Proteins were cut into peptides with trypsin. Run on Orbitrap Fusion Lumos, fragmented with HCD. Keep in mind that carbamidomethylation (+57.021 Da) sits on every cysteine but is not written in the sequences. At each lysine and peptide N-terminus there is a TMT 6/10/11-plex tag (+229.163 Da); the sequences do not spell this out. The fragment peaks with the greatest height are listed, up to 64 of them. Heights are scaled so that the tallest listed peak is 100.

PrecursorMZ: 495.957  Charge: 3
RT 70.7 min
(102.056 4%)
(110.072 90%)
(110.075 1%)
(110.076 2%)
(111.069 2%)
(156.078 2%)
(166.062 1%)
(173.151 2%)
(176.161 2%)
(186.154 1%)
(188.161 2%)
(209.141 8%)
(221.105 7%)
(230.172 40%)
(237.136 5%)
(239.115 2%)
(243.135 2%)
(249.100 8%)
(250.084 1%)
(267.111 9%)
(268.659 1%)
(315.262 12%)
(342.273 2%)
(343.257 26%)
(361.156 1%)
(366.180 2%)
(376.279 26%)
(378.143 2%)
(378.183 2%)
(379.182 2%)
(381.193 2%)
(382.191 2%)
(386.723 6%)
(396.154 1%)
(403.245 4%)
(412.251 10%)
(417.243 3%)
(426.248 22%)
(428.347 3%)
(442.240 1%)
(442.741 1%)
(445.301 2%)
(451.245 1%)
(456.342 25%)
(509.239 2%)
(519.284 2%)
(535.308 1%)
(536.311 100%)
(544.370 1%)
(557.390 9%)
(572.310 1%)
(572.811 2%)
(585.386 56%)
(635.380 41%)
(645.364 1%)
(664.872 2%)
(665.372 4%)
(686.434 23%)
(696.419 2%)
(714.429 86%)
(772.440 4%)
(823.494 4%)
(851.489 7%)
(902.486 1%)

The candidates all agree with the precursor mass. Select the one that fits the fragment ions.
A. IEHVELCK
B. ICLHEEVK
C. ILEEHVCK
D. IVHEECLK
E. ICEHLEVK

The answer is C. How many b and y ions does each candidate match? 5 for A, 3 for B, 14 for C, 3 for D and 3 for E.

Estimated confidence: confident
Explained peaks: 376.279 y1 | 536.311 y2 | 268.659 y2^2 | 635.380 y3 | 772.440 y4 | 386.723 y4^2 | 451.245 y5^2 | 572.310 y7^2 | 343.257 b1 | 456.342 b2 | 585.386 b3 | 714.429 b4 | 851.489 b5 | 426.248 b5^2 | 519.284 y2-17 | 442.240 y5-18^2 | 696.419 b4-18 | 417.243 b5-18^2 | 315.262 a1 | 428.347 a2 | 557.390 a3 | 686.434 a4 | 823.494 a5 | 209.141 int. HV-28 | 237.136 int. HV | 239.115 int. EH-28 | 243.135 int. LE | 249.100 int. EH-18 | 267.111 int. EH | 366.180 int. EHV | 378.143 int. EEH-18 | 396.154 int. EEH | 509.239 int. LEEH | 102.056 E immonium | 110.072 H immonium | 230.172 whole tag | 442.741 y5-18^2 iso1 | 572.811 y7^2 iso1